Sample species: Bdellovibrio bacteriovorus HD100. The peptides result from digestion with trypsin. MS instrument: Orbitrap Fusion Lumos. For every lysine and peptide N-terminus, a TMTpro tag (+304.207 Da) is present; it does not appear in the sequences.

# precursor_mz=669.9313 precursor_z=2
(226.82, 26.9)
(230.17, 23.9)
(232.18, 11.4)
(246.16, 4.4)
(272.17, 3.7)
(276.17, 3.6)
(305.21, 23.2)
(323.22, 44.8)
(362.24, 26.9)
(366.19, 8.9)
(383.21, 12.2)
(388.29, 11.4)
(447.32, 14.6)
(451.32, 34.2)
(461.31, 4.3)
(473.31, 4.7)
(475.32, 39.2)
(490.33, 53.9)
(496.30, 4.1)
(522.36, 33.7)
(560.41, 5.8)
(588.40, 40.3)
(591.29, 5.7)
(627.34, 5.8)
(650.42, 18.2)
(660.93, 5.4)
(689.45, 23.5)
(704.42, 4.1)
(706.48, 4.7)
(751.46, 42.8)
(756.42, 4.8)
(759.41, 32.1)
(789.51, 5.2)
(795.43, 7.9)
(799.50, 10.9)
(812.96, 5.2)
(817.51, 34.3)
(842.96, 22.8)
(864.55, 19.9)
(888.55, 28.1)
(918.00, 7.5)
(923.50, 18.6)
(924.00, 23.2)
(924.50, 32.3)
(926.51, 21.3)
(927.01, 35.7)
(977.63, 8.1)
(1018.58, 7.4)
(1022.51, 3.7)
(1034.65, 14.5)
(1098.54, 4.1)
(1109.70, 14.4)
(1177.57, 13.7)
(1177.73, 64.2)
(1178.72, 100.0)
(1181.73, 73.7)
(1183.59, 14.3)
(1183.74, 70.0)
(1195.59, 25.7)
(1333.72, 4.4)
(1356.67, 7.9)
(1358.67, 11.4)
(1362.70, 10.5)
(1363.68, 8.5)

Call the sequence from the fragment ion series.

Given a precursor m/z of 669.9313 and a charge of 2+, the neutral mass equals 1337.848 Da.

For the y series, read from the C-terminus and start from water plus a proton (19.018):
y1 451.32: +432.30 = K(+304.21)
y2 522.36: +71.04 = A
y3 650.42: +128.06 = Q
y4 751.46: +101.04 = T
y5 864.55: +113.09 = L/I
y6 977.63: +113.08 = L/I
Last y -> MH+ (whole peptide): 361.23 = G with the terminal +304.21

b series | from N-terminus | start H+ (1.007):
b1 362.24: +361.23 = G with the terminal +304.21
b2 475.32: +113.08 = L/I
b3 588.40: +113.08 = L/I
b4 689.45: +101.05 = T
b5 817.51: +128.06 = Q
b6 888.55: +71.04 = A
Last b -> MH+ - H2O (whole peptide): 432.29 = K(+304.21)

For the matched peptide, GLLTQAK, the calculated mass is 1337.853 Da. The ladders do not distinguish L from I.

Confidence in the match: very strong
Labelled peaks:
  751.46 y4
  588.40 b3
  475.32 b2
  817.51 b5
  451.32 y1
  522.36 y2
  888.55 b6
  362.24 b1
  689.45 b4
  305.21 intact tag
  864.55 y5
  650.42 y3
  447.32 a2
  799.50 b5-H2O
  977.63 y6
  560.41 a3
  660.93 p-H2O++
  789.51 a5